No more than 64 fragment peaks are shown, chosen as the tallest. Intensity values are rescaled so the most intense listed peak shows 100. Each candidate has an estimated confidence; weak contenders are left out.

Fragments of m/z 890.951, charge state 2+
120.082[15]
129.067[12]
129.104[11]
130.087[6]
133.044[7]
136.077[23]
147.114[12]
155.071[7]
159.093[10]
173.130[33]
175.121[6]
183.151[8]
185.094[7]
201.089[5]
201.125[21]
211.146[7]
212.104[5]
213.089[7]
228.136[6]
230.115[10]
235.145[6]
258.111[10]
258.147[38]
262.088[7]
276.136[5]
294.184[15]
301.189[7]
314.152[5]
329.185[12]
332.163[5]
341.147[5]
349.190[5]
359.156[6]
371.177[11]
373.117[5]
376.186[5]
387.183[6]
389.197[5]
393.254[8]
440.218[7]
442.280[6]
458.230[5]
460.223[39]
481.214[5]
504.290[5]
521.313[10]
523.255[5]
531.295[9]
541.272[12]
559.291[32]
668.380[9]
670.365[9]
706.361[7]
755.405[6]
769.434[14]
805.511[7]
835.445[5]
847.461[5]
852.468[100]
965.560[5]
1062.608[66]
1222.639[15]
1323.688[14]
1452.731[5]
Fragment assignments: [(852.47, "y7"), (1062.61, "y9"), (460.22, "int. PSFQ"), (258.15, "b3"), (173.13, "a2"), (559.29, "int. PSFQV"), (201.13, "b2"), (294.18, "y2"), (1222.64, "y10"), (120.08, "Imm-F"), (1323.69, "y11"), (129.07, "int. GA"), (541.27, "b6-H2O"), (147.11, "y1"), (329.19, "b4"), (129.10, "y1-H2O"), (371.18, "int. C(cam)PL"), (258.11, "int. GAE"), (521.31, "y4"), (670.37, "int. PLPSFQ"), (668.38, "y5"), (183.15, "int. PL-CO"), (393.25, "y3"), (706.36, "int. PSFQVF"), (133.04, "Imm-C(cam)"), (185.09, "int. PS"), (301.19, "a4"), (211.15, "int. PL"), (262.09, "int. TC(cam)"), (440.22, "b5-H2O"), (228.14, "int. QV"), (130.09, "y1-NH3"), (201.09, "int. AE"), (504.29, "y4-NH3"), (332.16, "int. PSF"), (835.45, "y7-NH3"), (314.15, "int. PSF-H2O"), (458.23, "b5"), (276.14, "int. FQ"), (1452.73, "y12"), (965.56, "y8")]
Sequence: SLGAETC(cam)PLPSFQVFK
ID confidence: very high
Modified residues: carbamidomethylation on C7
Share of listed intensity explained: 79%
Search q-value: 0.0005
Protein: Protein transport protein Sec16A (SEC16A, O15027)
Residues: 1791-1806
Neutral mass: 1779.887 Da

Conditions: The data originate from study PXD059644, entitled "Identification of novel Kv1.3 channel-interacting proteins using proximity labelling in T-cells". Source species: Homo sapiens. Proximity-labelling proteomics to find proteins interacting with the Kv1.3 potassium channel in Jurkat T cells. TurboID was fused to the N or C terminus of Kv1.3, or to a C-terminal fusion lacking the PDZ-binding motif, and stably expressed. Biotinylated proteins (streptavidin pull-down) and whole-cell proteomes were compared with untransduced control cells (n=3 per group). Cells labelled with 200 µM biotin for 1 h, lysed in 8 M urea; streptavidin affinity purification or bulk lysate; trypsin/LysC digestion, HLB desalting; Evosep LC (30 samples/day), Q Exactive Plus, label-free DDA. Sample conditions: strain: Jurkat clone E6-1; material: cells; medium: RPMI-1640 with 10% FBS. The digesting enzyme was trypsin. Peaks come from MaxQuant's processed lists, in which most multiply charged fragments are given as 1+.